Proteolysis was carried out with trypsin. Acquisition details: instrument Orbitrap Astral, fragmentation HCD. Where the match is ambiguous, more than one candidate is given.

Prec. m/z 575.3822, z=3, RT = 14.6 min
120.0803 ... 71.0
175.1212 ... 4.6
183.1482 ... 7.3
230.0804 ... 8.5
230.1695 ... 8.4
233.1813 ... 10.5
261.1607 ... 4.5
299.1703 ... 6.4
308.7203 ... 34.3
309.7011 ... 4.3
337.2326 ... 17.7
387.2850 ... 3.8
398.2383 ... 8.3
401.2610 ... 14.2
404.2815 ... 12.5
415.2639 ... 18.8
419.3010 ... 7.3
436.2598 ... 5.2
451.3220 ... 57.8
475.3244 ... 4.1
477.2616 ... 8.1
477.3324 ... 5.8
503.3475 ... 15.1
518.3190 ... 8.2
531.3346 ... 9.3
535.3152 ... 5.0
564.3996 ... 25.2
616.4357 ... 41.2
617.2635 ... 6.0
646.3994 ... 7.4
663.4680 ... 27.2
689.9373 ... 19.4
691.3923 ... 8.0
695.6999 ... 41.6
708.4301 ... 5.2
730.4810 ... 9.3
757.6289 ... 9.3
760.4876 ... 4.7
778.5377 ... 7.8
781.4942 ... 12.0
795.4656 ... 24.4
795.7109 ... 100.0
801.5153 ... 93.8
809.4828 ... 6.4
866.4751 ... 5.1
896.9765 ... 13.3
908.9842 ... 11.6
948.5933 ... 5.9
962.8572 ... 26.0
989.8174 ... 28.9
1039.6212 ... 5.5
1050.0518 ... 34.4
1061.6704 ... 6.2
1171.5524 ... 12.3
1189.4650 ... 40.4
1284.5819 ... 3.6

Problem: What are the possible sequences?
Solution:
- [+304.2071]-VVLGQFLVLK[+304.2071], 0.99

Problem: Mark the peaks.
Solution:
451.32  y1
564.40  y2
663.47  y3
404.28  b1
503.35  b2
616.44  b3
801.52  b5
948.59  b6
1061.67  b7
299.17  internal LGQ
398.24  internal VLGQ
120.08  imm. F